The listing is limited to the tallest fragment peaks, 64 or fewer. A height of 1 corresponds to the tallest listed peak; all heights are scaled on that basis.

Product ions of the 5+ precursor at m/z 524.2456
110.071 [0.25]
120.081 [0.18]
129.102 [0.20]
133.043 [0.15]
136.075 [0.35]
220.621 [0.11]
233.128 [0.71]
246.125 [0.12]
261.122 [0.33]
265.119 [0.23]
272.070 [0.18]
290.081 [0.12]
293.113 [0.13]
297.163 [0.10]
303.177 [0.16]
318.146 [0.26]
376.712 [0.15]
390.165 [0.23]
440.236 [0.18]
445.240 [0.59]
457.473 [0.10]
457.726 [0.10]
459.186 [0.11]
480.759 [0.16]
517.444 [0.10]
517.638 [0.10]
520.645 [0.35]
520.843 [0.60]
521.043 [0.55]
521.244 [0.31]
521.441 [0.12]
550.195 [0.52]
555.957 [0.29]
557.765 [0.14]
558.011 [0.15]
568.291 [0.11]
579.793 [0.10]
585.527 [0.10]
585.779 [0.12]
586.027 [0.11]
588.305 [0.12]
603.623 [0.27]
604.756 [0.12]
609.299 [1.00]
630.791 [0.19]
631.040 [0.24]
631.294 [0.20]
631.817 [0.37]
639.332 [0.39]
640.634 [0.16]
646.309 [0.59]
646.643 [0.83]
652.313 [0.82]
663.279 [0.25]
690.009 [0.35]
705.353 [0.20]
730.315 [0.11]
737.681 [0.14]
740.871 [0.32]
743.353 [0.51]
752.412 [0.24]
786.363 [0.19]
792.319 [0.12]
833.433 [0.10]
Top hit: PYEC[+57.0215]IEC[+57.0215]GKAFSQSAHLAQHQR
ID confidence: 99%
Modified residues: carbamidomethylation on C4 and carbamidomethylation on C7; Chemical formula: C111H169N35O35S2; Theoretical neutral mass: 2616.1962 Da; Explained intensity: 74%
Peak assignments:
* 303.177 = y2 +QR
* 440.236 = y3 +H
* 220.621 = y3++
* 568.291 = y4 +Q
* 639.332 = y5 +A
* 752.412 = y6 +L
* 376.712 = y6++
* 445.240 = y7++ +H
* 297.163 = y7+++
* 480.759 = y8++ +A
* 588.305 = y10++ +QS
* 631.817 = y11++ +S
* 705.353 = y12++ +F
* 740.871 = y13++ +A
* 833.433 = y15++ +GK
* 555.957 = y15+++
* 609.299 = y16+++ +C[+57.0215]
* 652.313 = y17+++ +E
* 690.009 = y18+++ +I
* 743.353 = y19+++ +C[+57.0215]
* 786.363 = y20+++ +E
* 261.122 = b2 +PY
* 390.165 = b3 +E
* 550.195 = b4 +C[+57.0215]
* 663.279 = b5 +I
* 792.319 = b6 +E
* 604.756 = b10++
* 579.793 = y10-NH3++
* 233.128 = a2
* 520.645 = prec-H2O^5
* 520.843 = prec-NH3^5
* 265.119 = YE-CO internal
* 272.070 = EC[+57.0215]-H2O internal
* 290.081 = EC[+57.0215] internal
* 293.113 = YE internal
* 110.071 = imm. H
* 120.081 = imm. F
* 133.043 = imm. C(cam)
* 136.075 = imm. Y
* 521.043 = prec-NH3^5 13C
* 521.244 = prec-NH3^5 13C2
* 521.441 = prec-NH3^5 13C3

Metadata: Experimental condition: run type: standard. MS2 fragmentation method: HCD. Origin: chemical peptide synthesis.